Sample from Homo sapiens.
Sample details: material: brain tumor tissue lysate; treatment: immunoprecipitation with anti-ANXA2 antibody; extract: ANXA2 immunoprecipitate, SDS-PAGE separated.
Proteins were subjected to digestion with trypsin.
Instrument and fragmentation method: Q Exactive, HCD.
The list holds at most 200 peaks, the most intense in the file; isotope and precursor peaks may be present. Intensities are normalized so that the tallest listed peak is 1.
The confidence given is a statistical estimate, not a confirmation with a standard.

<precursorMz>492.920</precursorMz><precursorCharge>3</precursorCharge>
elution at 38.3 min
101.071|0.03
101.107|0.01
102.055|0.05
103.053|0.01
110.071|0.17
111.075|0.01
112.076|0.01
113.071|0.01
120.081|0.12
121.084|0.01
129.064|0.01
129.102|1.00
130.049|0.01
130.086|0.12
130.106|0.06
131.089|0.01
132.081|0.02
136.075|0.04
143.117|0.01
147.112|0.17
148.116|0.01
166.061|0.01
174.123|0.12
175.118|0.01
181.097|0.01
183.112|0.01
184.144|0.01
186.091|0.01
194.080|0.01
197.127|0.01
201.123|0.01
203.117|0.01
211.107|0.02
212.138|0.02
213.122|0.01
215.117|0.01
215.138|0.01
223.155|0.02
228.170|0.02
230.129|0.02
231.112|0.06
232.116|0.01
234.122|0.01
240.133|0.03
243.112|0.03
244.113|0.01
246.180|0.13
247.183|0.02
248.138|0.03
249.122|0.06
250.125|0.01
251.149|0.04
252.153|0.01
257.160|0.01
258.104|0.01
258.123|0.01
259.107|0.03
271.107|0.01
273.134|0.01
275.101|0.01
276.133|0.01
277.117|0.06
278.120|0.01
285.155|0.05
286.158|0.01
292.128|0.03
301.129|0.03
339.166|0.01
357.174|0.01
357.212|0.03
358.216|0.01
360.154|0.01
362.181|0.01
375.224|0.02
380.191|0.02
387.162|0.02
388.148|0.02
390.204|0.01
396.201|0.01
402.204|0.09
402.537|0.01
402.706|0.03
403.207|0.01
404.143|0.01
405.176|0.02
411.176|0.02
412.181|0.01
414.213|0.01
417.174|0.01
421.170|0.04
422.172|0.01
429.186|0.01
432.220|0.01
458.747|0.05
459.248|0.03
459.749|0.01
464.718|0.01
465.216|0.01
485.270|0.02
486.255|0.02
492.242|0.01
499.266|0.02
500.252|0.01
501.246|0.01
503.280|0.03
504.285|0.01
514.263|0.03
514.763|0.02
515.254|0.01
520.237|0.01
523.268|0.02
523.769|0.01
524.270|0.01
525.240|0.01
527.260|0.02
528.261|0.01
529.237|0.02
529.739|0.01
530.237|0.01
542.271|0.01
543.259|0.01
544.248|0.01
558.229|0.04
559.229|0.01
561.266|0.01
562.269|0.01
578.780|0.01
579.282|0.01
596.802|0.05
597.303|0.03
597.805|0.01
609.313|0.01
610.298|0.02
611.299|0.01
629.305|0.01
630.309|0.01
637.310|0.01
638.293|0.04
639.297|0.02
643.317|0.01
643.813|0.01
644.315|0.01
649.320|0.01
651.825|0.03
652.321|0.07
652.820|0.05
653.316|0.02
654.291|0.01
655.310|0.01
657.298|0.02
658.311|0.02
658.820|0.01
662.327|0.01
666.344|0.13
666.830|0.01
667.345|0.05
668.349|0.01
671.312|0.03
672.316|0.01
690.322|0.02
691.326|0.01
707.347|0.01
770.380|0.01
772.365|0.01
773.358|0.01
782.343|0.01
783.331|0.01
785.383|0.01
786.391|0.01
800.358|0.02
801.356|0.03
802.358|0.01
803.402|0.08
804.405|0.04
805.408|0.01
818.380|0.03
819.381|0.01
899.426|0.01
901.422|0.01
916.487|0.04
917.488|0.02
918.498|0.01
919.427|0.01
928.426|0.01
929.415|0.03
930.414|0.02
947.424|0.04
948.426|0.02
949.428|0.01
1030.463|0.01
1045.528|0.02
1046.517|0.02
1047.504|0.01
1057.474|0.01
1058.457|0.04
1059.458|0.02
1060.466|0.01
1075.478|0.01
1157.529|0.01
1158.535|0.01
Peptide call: [+57.0215]-VQFELHYQEVK
Match confidence: 0.75
Precursor neutral mass: 1475.738 Da
Ions assigned:
a1	129.102
immonium H	110.071
y1	147.112
y2	246.180
y5	666.344
y1-NH3	130.086
immonium F	120.081
y6++	402.204
y6	803.402
y10-NH3++	652.321
internal FE	277.117
internal FE-CO	249.122
a1 isotope	130.106
y7++	458.747
y9++	596.802
y5 isotope	667.345
b2	285.155
immonium E	102.055
y10-NH3++ isotope	652.820
immonium Y	136.075
internal YQE	421.170
internal HYQE	558.229
y7	916.487
internal LH	251.149
y6 isotope	804.405
y9++ isotope	597.303
y4	503.280
y8-H2O++	514.263
internal YQ	292.128
immonium Q	101.071
y7++ isotope	459.248
y6++ isotope	402.706
y10-H2O++	651.825
internal QF-CO	248.138
internal HY	301.129
y3-H2O	357.212
internal FE-H2O	259.107
y4-NH3	486.255
y8-H2O++ isotope	514.763
y8	1045.528
internal FELH	527.260
y7 isotope	917.488
y10-NH3++ 2nd isotope	653.316
y8++	523.268
internal QFE	405.176
internal ELH	380.191
internal LH-CO	223.155
y3	375.224
y2 isotope	247.183
y4-H2O	485.270
y2-H2O	228.170
internal QFE-H2O	387.162
y8++ isotope	523.769
b3-H2O	414.213
internal QF	276.133
internal ELH-H2O	362.181
internal HYQ	429.186
internal YQEV	520.237
a2	257.160
internal HY-CO	273.134
b4-H2O	543.259
b4	561.266
y9++ 2nd isotope	597.805
internal HYQE isotope	559.229
internal QEV	357.174
b3	432.220
internal LHYQ	542.271
y1 isotope	148.116
immonium F isotope	121.084
y5 2nd isotope	668.349
immonium H isotope	111.075
y4 isotope	504.285
internal FE isotope	278.120
internal YQE isotope	422.172
y7++ 2nd isotope	459.749
internal FELH isotope	528.261
y6 2nd isotope	805.408
y1-NH3 isotope	131.089
internal FE-CO isotope	250.125
immonium K	101.107
b2 isotope	286.158
y6++ 2nd isotope	403.207
y3-H2O isotope	358.216
y7 2nd isotope	918.498
b4 isotope	562.269
internal LH isotope	252.153
internal QEV-H2O	339.166
y8++ 2nd isotope	524.270
y5-NH3	649.320
internal FEL	390.204